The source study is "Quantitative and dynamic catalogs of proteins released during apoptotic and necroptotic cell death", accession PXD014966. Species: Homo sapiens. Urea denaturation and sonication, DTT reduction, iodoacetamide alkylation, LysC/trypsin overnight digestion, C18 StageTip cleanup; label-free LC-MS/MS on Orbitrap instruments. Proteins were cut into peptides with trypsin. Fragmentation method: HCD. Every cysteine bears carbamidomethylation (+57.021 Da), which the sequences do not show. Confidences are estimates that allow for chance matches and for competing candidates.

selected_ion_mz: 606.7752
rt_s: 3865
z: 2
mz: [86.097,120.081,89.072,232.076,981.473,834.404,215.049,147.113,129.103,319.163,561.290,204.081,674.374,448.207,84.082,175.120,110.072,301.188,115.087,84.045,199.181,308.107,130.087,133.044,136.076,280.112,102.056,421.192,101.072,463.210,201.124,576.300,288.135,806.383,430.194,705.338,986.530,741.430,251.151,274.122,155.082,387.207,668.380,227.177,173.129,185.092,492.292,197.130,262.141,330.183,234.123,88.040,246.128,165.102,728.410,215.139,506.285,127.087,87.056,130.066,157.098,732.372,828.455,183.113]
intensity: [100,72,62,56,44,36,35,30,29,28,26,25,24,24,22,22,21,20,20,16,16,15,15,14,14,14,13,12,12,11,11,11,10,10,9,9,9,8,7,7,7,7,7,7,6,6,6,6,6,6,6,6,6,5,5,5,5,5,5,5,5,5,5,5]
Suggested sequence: ACFCLLEGDK, probability 0.99
Modifications: only the fixed ones
Formula: C51H81N13O17S2
Error: +3.6 ppm
Share of listed intensity explained: 63%
Backbone bonds with an ion: 8 of 9
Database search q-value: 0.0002
Source protein: RNA polymerase-associated protein CTR9 homolog (CTR9, Q6PD62)
Location: 135-144
Organism: Homo sapiens
Observed mass: 1211.536 Da
Fragment ions: 84.045 (immonium E-H2O), 84.082 (immonium K-NH3), 86.097 (immonium L/I), 88.040 (immonium D), 102.056 (immonium E), 120.081 (immonium F), 129.103 (y1-H2O), 130.087 (y1-NH3), 133.044 (immonium C(cam)), 147.113 (y1), 199.181 (internal LL-CO), 204.081 (a2), 227.177 (internal LL), 232.076 (b2), 246.128 (internal CL-CO), 262.141 (y2), 274.122 (internal CL), 280.112 (internal CF-CO), 308.107 (internal CF), 319.163 (y3), 387.207 (internal CLL), 421.192 (internal FCL), 430.194 (y4-H2O), 448.207 (y4), 561.290 (y5), 674.374 (y6), 834.404 (y7), 981.473 (y8)